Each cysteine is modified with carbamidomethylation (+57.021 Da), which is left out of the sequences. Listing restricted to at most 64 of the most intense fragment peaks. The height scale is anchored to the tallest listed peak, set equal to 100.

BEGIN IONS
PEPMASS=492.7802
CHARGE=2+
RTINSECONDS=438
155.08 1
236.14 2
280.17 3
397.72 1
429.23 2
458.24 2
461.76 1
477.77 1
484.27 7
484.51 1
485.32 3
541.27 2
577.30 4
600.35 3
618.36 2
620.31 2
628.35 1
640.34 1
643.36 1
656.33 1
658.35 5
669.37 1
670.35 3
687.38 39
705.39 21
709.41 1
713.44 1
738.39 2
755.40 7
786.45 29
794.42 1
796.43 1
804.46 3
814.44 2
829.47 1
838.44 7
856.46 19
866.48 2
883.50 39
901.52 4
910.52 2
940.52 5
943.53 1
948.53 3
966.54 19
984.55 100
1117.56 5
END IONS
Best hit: no peptide assigned
Precursor neutral mass: 983.546 Da

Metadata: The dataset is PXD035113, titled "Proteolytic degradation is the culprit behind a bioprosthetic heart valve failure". Biological source: Homo sapiens. Digestion was done with trypsin. Instrument of acquisition: maXis.